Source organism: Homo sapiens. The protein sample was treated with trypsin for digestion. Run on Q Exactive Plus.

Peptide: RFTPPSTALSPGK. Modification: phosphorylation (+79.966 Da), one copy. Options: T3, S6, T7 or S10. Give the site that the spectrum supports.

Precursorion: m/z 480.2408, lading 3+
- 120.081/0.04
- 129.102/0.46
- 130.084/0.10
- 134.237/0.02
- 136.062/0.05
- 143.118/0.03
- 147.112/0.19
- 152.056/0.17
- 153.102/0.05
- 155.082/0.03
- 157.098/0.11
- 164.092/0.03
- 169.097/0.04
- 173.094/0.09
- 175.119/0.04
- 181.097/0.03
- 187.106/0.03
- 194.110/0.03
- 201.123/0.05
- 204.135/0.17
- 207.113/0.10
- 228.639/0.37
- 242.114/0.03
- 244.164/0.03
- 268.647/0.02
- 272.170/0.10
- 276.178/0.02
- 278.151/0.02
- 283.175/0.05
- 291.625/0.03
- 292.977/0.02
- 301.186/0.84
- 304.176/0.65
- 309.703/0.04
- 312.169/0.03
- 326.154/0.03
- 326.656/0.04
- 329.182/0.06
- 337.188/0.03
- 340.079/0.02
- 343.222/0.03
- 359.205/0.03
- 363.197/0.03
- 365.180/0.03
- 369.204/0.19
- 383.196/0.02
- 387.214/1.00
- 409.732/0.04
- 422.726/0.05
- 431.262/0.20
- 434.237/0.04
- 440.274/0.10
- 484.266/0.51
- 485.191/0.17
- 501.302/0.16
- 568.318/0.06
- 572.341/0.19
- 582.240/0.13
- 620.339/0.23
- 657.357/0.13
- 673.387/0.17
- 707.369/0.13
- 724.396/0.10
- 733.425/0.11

When tested against b4^2 at 291.625, b3 at 485.191 and b4 at 582.240, the placement at T3 holds and the placement at S6 does not. The fragment evidence, b3 at 485.191, b4 at 582.240 and y7 at 673.387, agrees with T3 but not with T7. The signal assigned to b3 at 485.191, y6 at 572.341 and y7 at 673.387 is compatible with T3 and not with S10. T3 is the site: RFT[Phospho]PPSTALSPGK.

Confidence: firm, 99%
Fragment annotation: {"147.112": "y1", "204.135": "y2", "301.186": "y3", "501.302": "y5", "572.341": "y6", "673.387": "y7", "304.176": "b2", "485.191": "b3", "582.240": "b4", "291.625": "b4^2", "129.102": "y1-18", "130.084": "y1-17", "187.106": "y2-17", "283.175": "y3-18", "387.214": "b3-98", "194.110": "b3-98^2", "484.266": "b4-98", "276.178": "a2", "155.082": "int. PG", "201.123": "int. LS", "242.114": "int. SPG", "120.081": "Imm-F"}